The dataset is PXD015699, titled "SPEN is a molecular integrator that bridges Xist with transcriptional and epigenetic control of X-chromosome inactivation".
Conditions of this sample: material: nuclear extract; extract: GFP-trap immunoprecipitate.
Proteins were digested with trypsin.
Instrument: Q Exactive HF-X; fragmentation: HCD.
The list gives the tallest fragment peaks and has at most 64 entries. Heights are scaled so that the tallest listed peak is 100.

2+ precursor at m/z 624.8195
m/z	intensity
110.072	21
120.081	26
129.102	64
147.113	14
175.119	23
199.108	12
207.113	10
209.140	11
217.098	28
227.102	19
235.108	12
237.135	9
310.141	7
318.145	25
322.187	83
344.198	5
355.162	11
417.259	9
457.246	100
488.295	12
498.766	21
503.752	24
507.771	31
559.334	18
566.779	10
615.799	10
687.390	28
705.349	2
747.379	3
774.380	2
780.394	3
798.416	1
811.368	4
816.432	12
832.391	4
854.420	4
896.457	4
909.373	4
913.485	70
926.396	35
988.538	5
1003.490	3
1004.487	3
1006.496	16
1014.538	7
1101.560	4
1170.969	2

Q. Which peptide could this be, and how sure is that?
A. FSTPEQAAKNR, firm

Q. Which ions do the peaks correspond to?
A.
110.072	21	none
120.081	26	imm F
129.102	64	none
147.113	14	none
175.119	23	y1
199.108	12	TP internal
207.113	10	a2
209.140	11	none
217.098	28	b2-H2O
227.102	19	PE internal
235.108	12	b2
237.135	9	none
310.141	7	none
318.145	25	b3-H2O
322.187	83	none
344.198	5	y6^2
355.162	11	PEQ internal
417.259	9	y3
457.246	100	y8^2
488.295	12	y4
498.766	21	y9-H2O^2
503.752	24	none
507.771	31	y9^2
559.334	18	y5
566.779	10	none
615.799	10	none
687.390	28	y6
705.349	2	none
747.379	3	none
774.380	2	none
780.394	3	none
798.416	1	y7-H2O
811.368	4	none
816.432	12	y7
832.391	4	b8
854.420	4	none
896.457	4	y8-NH3
909.373	4	none
913.485	70	y8
926.396	35	none
988.538	5	none
1003.490	3	none
1004.487	3	none
1006.496	16	none
1014.538	7	y9
1101.560	4	y10
1170.969	2	none

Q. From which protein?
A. Heterogeneous nuclear ribonucleoprotein L (Hnrnpl, Q8R081), residues 482 to 492.

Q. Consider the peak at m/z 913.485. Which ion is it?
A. m/z 913.485 represents y8, namely the last 8 residues (PEQAAKNR), charge 1+.

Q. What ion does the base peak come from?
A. The ion at m/z 457.246 is y8^2, corresponding to the last 8 residues (PEQAAKNR), charge 2+.